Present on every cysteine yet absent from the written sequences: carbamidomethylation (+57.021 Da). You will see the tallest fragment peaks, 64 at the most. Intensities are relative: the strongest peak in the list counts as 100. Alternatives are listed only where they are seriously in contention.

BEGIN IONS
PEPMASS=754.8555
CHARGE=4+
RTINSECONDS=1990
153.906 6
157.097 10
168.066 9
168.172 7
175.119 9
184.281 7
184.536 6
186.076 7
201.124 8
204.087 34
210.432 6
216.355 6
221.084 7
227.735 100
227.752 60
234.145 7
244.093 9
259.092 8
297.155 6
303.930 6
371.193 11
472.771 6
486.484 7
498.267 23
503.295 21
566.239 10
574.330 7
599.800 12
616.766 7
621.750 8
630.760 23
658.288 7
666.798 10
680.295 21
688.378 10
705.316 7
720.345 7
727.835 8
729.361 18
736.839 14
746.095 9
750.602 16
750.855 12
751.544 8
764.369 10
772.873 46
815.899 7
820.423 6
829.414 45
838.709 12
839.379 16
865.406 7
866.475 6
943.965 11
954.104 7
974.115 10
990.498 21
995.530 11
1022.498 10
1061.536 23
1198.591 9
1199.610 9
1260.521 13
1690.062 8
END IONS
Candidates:
#1 VGGTN(deam)HSGGSFEEVLSSTAHASSQNASAGIR (0.75)
#2 other (0.25)
Observed mass: 3015.393 Da
Fragment matches:
y1 175.119
y5 503.295
y6 574.330
y7 688.378
y10 990.498
y11 1061.536
y12 1198.591
y12^2 599.800
y15^2 729.361
y16^2 772.873
y17^2 829.414
y29^3 954.104
b2 157.097
b12^2 566.239
b13 1260.521
b13^2 630.760
b14^2 680.295
b15^2 736.839
b22^3 705.316
b26^3 838.709
y15-H2O^2 720.345
y16-NH3^2 764.369
b4-H2O 297.155
b13-H2O^2 621.750
b15-H2O^2 727.835
p-NH3^4 750.602
int(LS) 201.124
int(EE) 259.092
p-NH3^4 13C 750.855

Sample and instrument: For digestion, trypsin was used. Spectra were acquired by HCD fragmentation.